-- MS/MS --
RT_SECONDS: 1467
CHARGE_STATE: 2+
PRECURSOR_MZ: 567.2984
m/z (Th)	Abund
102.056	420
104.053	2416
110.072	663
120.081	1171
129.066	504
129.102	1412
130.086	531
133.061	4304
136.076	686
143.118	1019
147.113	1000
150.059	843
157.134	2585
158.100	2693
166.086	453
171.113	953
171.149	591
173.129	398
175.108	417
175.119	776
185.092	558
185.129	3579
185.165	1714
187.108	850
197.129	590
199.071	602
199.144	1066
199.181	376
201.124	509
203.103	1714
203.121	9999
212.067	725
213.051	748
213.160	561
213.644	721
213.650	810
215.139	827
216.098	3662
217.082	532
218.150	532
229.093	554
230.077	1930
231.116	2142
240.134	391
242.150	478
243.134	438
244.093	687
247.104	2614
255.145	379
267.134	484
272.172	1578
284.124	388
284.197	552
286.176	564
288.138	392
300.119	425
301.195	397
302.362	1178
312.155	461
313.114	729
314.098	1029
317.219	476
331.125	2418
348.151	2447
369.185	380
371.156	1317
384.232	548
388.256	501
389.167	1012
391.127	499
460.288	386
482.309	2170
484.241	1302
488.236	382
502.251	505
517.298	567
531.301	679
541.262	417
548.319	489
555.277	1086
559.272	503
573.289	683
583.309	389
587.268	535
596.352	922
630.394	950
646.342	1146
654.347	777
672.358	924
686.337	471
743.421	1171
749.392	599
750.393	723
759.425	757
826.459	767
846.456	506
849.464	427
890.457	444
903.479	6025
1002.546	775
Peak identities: y1 (147.113) | y2 (218.150) | y3 (317.219) | y4 (388.256) | y5 (517.298) | y6 (646.342) | y7 (759.425) | y8 (846.456) | y9 (903.479) | y10 (1002.546) | b2 (231.116) | b3 (288.138) | y1-H2O (129.102) | y1-NH3 (130.086) | y2-NH3 (201.124) | a2 (203.121) | internal AVA (242.150) | imm(E) (102.056) | imm(M) (104.053)
Peptide call: MVGSIEEAVAK, probability 99%
Mods: none; Formula: C48H84N12O17S; Precursor mass error: +2.1 ppm; Cleavages seen: 10 of 10; Taxon: Legionella pneumophila; Precursor neutral mass: 1132.582 Da; Residues the ladder does not order: none

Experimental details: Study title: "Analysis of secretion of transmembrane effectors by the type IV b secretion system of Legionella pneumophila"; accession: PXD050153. The sample was taken from Legionella pneumophila. Cleaved with trypsin. Measured on Q Exactive (HCD).